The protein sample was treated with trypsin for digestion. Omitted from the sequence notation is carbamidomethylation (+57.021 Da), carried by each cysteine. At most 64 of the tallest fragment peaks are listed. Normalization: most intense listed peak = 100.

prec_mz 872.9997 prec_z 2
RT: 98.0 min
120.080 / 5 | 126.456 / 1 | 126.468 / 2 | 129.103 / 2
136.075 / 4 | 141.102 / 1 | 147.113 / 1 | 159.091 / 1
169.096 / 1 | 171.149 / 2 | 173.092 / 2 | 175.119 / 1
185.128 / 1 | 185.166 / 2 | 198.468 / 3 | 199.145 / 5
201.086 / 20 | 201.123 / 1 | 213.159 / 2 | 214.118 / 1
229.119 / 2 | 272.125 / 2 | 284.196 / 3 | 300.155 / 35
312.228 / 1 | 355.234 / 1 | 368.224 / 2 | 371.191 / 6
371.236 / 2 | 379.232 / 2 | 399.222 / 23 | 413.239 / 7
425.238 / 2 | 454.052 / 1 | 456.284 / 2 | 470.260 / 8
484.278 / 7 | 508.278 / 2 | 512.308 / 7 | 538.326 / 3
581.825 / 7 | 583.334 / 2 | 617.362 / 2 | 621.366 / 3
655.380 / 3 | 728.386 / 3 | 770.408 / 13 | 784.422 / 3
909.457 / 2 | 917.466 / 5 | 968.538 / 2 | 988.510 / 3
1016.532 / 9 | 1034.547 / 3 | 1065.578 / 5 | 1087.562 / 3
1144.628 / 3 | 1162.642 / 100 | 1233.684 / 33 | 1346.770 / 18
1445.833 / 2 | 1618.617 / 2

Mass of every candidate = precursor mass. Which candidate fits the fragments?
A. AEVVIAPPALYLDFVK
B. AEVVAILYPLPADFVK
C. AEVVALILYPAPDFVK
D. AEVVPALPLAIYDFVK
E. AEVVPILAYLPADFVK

A, that is, AEVVIAPPALYLDFVK. Number of matched b and y ions: 16 for A, 11 for B, 11 for C, 10 for D and 7 for E.

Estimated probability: 99%
Fragment assignments: 120.080 imm F | 129.103 y1-H2O | 136.075 imm Y | 141.102 internal AP-CO | 147.113 y1 | 169.096 internal AP | 171.149 internal VV-CO | 173.092 a2 | 185.128 internal IA | 185.166 internal VI-CO | 199.145 internal VV | 201.086 b2 | 201.123 internal EV-CO | 213.159 internal VI | 229.119 internal EV | 284.196 internal VIA | 300.155 b3 | 312.228 internal VVI | 379.232 internal IAPP | 399.222 b4 | 508.278 y4 | 512.308 b5 | 581.825 y10²⁺ | 583.334 b6 | 621.366 y5 | 655.380 internal PPALYL | 784.422 y6 | 968.538 y8 | 1065.578 y9 | 1144.628 y10-H2O | 1162.642 y10 | 1233.684 y11 | 1346.770 y12 | 1445.833 y13